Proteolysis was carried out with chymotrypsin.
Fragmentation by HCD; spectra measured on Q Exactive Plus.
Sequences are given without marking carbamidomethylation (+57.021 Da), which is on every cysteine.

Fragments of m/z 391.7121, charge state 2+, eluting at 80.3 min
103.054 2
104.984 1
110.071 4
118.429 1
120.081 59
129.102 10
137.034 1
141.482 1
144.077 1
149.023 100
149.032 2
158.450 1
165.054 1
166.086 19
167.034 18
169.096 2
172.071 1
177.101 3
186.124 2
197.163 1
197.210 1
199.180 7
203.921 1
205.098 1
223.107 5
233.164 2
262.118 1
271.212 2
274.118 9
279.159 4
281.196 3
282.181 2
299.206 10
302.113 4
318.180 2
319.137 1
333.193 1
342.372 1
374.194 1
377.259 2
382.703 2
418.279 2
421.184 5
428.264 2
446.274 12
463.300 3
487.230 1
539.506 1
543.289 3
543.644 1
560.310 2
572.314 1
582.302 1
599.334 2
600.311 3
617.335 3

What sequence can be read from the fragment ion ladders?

Precursor record: m/z 391.7121 | charge 2+ | neutral mass 781.410 Da.

b series, read from the N-terminus, beginning at a proton (1.007):
b2 186.124: +185.117 = maybe G + K; order not shown
b3 299.206: +113.082 = L/I
b4 446.274: +147.068 = F
b5 560.310: +114.036 = N
b6 617.335: +57.025 = G
Spacing between the final b ion and MH+ minus water: 147.07 = F

Together the steps give [gap 185.117]LFNGF, with each open stretch written as its mass. Read L as L or I.

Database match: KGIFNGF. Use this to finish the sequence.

185.117 = KG (calculated 185.116)
Whole peptide: calculated 781.412 Da, measured 781.410.

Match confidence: very strong
Interpreted peaks: {"immonium F": 120.081, "y1": 166.086, "b2-NH3": 169.096, "b2": 186.124, "y2-H2O": 205.098, "y2": 223.107, "a3": 271.212, "b3-H2O": 281.196, "b3-NH3": 282.181, "b3": 299.206, "int(GIF)": 318.180, "y3-H2O": 319.137, "parent-H2O 2+": 382.703, "a4": 418.279, "b4-H2O": 428.264, "b4": 446.274, "b5-NH3": 543.289, "b5": 560.310, "b6-H2O": 599.334, "b6-NH3": 600.311, "b6": 617.335}